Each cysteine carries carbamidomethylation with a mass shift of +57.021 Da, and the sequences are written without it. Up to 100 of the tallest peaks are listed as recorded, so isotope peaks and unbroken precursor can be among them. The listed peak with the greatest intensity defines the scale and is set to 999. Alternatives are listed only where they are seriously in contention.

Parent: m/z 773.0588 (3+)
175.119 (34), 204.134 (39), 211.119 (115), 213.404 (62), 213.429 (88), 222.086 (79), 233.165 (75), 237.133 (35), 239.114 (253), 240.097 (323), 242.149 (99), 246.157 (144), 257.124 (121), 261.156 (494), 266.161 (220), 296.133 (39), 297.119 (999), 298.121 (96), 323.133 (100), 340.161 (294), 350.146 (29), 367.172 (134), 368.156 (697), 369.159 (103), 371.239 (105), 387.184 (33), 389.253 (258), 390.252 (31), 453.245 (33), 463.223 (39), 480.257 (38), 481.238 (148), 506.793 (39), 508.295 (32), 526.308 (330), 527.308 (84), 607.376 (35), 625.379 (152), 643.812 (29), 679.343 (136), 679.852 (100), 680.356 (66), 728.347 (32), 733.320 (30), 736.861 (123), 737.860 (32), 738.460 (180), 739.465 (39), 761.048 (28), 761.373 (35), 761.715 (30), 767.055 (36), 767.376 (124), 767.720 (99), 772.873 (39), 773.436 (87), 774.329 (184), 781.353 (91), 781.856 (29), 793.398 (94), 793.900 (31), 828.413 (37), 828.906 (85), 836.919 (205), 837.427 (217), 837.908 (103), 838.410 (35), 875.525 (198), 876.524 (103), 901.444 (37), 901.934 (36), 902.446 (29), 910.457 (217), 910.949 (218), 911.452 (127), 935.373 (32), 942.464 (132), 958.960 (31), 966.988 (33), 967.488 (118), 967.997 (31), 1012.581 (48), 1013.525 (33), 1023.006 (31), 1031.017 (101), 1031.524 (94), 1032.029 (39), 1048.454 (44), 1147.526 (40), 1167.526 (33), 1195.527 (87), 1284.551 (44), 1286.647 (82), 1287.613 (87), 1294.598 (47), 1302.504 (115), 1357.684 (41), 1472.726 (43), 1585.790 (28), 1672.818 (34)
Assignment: QQGALFSLDACNHHLVHKGGK
P(correct): 99%
Elemental formula: C100H157N33O29S | Bond coverage: 16 of 20 | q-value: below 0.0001 | Taxon: Dreissena polymorpha | Observed mass: 2316.155 Da | Order not shown by the fragments: G3-A4, C11-N12, G20-K21
Annotation:
| m/z | ion |
|---|---|
| 204.134 | y2 |
| 237.133 | int(VH) |
| 239.114 | b2-H2O |
| 240.097 | b2-NH3 |
| 242.149 | int(GAL) |
| 257.124 | b2 |
| 261.156 | y3 |
| 266.161 | int(HK) |
| 296.133 | b3-H2O |
| 297.119 | b3-NH3 |
| 298.121 | b3-NH3 M+1 |
| 367.172 | b4-H2O |
| 368.156 | b4-NH3 |
| 369.159 | b4-NH3 M+1 |
| 371.239 | y4-H2O |
| 387.184 | int(SLDA) |
| 389.253 | y4 |
| 480.257 | b5-H2O |
| 481.238 | b5-NH3 |
| 506.793 | y9^2 |
| 526.308 | y5 |
| 527.308 | y5 M+1 |
| 625.379 | y6 |
| 679.343 | y12^2 |
| 728.347 | y13-NH3^2 |
| 736.861 | y13^2 |
| 738.460 | y7 |
| 739.465 | y7 M+1 |
| 767.055 | p-H2O^3 |
| 767.376 | p-NH3^3 |
| 781.353 | b14-H2O^2 |
| 781.856 | b14-H2O^2 M+1 |
| 793.398 | y14^2 |
| 793.900 | y14^2 M+1 |
| 828.413 | b8-NH3 |
| 836.919 | y15^2 |
| 837.427 | y15^2 M+1 |
| 837.908 | b15-H2O^2 |
| 838.410 | b15-H2O^2 M+1 |
| 875.525 | y8 |
| 876.524 | y8 M+1 |
| 901.444 | y16-H2O^2 |
| 901.934 | y16-NH3^2 |
| 910.457 | y16^2 |
| 942.464 | b9-H2O |
| 966.988 | y17^2 |
| 1012.581 | y9 |
| 1013.525 | b10-H2O |
| 1031.017 | y19^2 |
| 1031.524 | y19^2 M+1 |
| 1032.029 | y19^2 M+2 |
| 1286.647 | y11 |
| 1357.684 | y12 |
| 1472.726 | y13 |
| 1585.790 | y14 |
| 1672.818 | y15 |

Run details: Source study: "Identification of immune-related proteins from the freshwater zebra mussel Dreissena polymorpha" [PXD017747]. The sample is from Dreissena polymorpha. Digestion enzyme: trypsin. Instrument = Q Exactive HF.